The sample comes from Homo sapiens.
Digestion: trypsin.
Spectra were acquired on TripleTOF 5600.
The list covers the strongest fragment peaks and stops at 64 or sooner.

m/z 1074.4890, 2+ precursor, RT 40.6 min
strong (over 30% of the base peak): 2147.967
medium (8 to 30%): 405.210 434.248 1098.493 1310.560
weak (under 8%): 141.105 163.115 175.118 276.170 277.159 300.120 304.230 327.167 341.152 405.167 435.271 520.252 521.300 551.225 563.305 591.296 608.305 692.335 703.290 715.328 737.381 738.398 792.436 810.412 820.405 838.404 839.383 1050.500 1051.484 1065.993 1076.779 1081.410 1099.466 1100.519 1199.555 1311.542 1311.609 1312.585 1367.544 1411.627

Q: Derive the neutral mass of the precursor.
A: Using (m/z − 1.00728) × 2, the mass is 2146.963 Da.

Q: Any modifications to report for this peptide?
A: Yes, the peptide is modified: an iTRAQ 8-plex tag on the N-terminus.

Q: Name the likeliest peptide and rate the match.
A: (itraq8)-ESSETPDQFMTADETR [0.99]

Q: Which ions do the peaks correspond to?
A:
175.118  y_1 +R
276.170  y_2 +T
405.210  y_3 +E
692.335  y_6 +TAD
1098.493  y_9 +QFM
1310.560  y_11 +PD
1411.627  y_12 +T
434.248  b_1 +(itraq8)-E
838.404  b_5
1050.500  b_7 +PD
820.405  b_5-18
810.412  a_5
1065.993  precursor-17^2+
2147.967  precursor

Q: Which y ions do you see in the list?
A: y1, y2, y3, y6, y9, y11 and y12.